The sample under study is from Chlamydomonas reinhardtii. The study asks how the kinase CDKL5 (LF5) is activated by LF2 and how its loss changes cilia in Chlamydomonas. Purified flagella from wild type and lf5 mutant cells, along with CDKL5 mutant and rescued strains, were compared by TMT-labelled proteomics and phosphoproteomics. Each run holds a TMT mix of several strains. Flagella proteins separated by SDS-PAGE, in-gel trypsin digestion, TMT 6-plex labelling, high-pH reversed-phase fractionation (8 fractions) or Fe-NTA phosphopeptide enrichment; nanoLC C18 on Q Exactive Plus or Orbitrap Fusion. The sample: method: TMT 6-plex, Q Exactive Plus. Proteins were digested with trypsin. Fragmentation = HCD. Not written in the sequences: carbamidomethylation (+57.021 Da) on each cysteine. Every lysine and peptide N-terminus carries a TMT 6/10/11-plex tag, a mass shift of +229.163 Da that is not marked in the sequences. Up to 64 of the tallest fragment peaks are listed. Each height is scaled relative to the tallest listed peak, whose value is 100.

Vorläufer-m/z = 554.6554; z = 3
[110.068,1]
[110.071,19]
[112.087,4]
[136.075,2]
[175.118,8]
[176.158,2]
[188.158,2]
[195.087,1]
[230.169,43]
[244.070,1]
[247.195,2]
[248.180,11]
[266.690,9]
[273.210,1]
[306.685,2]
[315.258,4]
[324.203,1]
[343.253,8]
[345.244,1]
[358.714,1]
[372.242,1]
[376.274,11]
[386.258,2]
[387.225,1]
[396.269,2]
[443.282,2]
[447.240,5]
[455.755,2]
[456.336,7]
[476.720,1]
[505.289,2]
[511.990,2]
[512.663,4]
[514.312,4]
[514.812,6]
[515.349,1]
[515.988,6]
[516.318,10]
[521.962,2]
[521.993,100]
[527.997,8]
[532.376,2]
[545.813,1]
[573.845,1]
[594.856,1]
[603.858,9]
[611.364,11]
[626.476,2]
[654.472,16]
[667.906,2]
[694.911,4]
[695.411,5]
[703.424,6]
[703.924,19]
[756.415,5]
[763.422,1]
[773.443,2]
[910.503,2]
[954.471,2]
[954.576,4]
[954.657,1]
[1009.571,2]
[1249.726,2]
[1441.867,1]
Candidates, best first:
#1 LLVVHGS[Phospho]DRK - 0.99
Formula: C65[13C]8H127N18[15N]2O21P
Share of listed intensity explained: 63%
Bonds covered: 7 of 9
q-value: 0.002
Neutral mass: 1660.944 Da
Peaks accounted for:
[110.068,1] "?"
[110.071,19] "immonium H"
[112.087,4] "immonium R-NH3"
[136.075,2] "?"
[175.118,8] "?"
[176.158,2] "?"
[188.158,2] "?"
[195.087,1] "int HG"
[230.169,43] "intact tag"
[244.070,1] "?"
[247.195,2] "?"
[248.180,11] "?"
[266.690,9] "y2++"
[273.210,1] "?"
[306.685,2] "?"
[315.258,4] "a1"
[324.203,1] "y3++"
[343.253,8] "b1"
[345.244,1] "?"
[358.714,1] "y4-H3PO4++"
[372.242,1] "?"
[376.274,11] "y1"
[386.258,2] "?"
[387.225,1] "y5-H3PO4++"
[396.269,2] "b5++"
[443.282,2] "?"
[447.240,5] "?"
[455.755,2] "y6-H3PO4++"
[456.336,7] "b2"
[476.720,1] "?"
[505.289,2] "y7-H3PO4++"
[511.990,2] "?"
[512.663,4] "?"
[514.312,4] "?"
[514.812,6] "?"
[515.349,1] "y2-NH3"
[515.988,6] "?"
[516.318,10] "?"
[521.962,2] "?"
[521.993,100] "p-H3PO4+++"
[527.997,8] "?"
[532.376,2] "y2"
[545.813,1] "?"
[573.845,1] "?"
[594.856,1] "b9-H3PO4++"
[603.858,9] "?"
[611.364,11] "y9-H3PO4++"
[626.476,2] "a4"
[654.472,16] "b4"
[667.906,2] "?"
[694.911,4] "?"
[695.411,5] "?"
[703.424,6] "?"
[703.924,19] "?"
[756.415,5] "?"
[763.422,1] "?"
[773.443,2] "y5-H3PO4"
[910.503,2] "y6-H3PO4"
[954.471,2] "?"
[954.576,4] "?"
[954.657,1] "?"
[1009.571,2] "y7-H3PO4"
[1249.726,2] "?"
[1441.867,1] "?"